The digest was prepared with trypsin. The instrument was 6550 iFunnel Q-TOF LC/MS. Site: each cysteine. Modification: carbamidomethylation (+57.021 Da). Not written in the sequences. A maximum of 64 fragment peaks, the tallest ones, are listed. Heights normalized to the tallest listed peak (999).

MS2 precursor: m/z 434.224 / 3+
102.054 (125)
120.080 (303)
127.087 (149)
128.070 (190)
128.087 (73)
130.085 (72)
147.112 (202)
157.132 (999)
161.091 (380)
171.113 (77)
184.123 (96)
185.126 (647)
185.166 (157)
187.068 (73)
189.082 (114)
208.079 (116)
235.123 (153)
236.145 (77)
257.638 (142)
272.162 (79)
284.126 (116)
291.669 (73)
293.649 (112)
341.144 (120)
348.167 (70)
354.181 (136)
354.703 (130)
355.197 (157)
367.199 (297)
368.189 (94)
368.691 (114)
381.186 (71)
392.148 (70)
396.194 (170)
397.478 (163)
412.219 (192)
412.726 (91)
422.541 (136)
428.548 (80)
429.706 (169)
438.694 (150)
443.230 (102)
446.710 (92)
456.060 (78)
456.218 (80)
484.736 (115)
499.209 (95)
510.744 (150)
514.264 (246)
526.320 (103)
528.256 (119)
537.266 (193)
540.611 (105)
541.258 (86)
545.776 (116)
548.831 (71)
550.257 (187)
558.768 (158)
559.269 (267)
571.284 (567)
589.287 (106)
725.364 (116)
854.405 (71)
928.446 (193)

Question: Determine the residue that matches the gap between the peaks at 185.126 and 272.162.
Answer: Delta = 87.036; match: serine (S) (residue mass 87.032).

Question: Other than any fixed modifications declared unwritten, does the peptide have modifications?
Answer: Reportable modification: yes; carbamylation on K7.

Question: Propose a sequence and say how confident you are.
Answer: ALSTGEK(+43.01)GFGYK, fairly confident, 90%

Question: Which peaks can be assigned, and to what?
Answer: imm. E at 102.05, imm. F at 120.08, y1-NH3 at 130.09, y1 at 147.11, a2 at 157.13, b2 at 185.13, y4++ at 257.64, b3 at 272.16, b4-H2O at 355.20, y3 at 367.20, b5-H2O at 412.22, parent-NH3+++ at 428.55, y8-NH3++ at 456.22, y4 at 514.26, b6-H2O at 541.26, y10-NH3++ at 550.26, y10++ at 558.77, b6 at 559.27, y5 at 571.28, y6-NH3 at 725.36, y7-NH3 at 854.41, y8 at 928.45

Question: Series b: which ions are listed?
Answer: b2, b3 and b6.

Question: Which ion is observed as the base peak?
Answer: The peak at m/z 157.132 belongs to a2, i.e. the first 2 residues (AL), charge 1+, minus CO.

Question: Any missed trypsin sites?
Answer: No missed cleavages.

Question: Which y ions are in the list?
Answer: y1, y3, y4, y5, y8 and y10.